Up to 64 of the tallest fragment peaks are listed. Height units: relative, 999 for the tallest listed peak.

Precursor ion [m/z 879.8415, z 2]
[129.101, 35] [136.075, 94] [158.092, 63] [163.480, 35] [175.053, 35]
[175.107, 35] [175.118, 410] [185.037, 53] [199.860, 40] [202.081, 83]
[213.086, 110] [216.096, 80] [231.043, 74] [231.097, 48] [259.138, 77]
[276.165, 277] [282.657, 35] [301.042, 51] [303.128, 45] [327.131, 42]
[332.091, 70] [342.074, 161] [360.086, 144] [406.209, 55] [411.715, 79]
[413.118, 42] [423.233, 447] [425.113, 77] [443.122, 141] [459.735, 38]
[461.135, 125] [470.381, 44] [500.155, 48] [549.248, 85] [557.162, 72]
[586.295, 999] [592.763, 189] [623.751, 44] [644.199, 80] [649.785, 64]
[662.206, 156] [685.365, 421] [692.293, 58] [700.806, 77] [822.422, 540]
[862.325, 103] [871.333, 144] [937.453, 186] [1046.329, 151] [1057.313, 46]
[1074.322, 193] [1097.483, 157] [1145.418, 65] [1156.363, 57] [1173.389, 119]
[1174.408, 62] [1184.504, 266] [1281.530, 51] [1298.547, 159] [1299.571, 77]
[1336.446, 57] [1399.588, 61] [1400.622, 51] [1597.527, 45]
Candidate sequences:
1. C(+39.99)SETNSC(+57.02)DHVYFTR - 75%
2. none of these - 25%
Peaks accounted for:
[129.101, 35](?) [136.075, 94](immonium Y) [158.092, 63](y_1-NH3) [163.480, 35](?) [175.053, 35](?)
[175.107, 35](?) [175.118, 410](y_1) [185.037, 53](?) [199.860, 40](?) [202.081, 83](int NS)
[213.086, 110](int ET-H2O) [216.096, 80](int TN) [231.043, 74](b_2) [231.097, 48](int ET) [259.138, 77](y_2-NH3)
[276.165, 277](y_2) [282.657, 35](?) [301.042, 51](?) [303.128, 45](int TNS) [327.131, 42](?)
[332.091, 70](a_3) [342.074, 161](b_3-H2O) [360.086, 144](b_3) [406.209, 55](y_3-NH3) [411.715, 79](?)
[413.118, 42](?) [423.233, 447](y_3) [425.113, 77](?) [443.122, 141](b_4-H2O) [459.735, 38](?)
[461.135, 125](b_4) [470.381, 44](?) [500.155, 48](int SC(+57.02)DH) [549.248, 85](y_8++) [557.162, 72](b_5-H2O)
[586.295, 999](y_4) [592.763, 189](y_9++) [623.751, 44](?) [644.199, 80](b_6-H2O) [649.785, 64](y_10++)
[662.206, 156](b_6) [685.365, 421](y_5) [692.293, 58](?) [700.806, 77](?) [822.422, 540](y_6)
[862.325, 103](?) [871.333, 144](prec-NH3++) [937.453, 186](y_7) [1046.329, 151](a_9) [1057.313, 46](b_9-NH3)
[1074.322, 193](b_9) [1097.483, 157](y_8) [1145.418, 65](?) [1156.363, 57](b_10-NH3) [1173.389, 119](b_10)
[1174.408, 62](?) [1184.504, 266](y_9) [1281.530, 51](y_10-NH3) [1298.547, 159](y_10) [1299.571, 77](?)
[1336.446, 57](b_11) [1399.588, 61](y_11) [1400.622, 51](?) [1597.527, 45](?)

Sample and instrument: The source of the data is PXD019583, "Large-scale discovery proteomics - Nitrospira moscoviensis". The sample originates from Nitrospira moscoviensis. Experimental condition: run type: fraction series; strain: M-1; genome: NZ_CP011801.1; material: cells; medium: NOB mineral salts medium with nitrite; setting: membrane bioreactor, steady state; extract: soluble protein fraction, high pH reversed-phase fractionated; fraction: high pH fraction 3. Digestion was done with trypsin. Acquired on Q Exactive.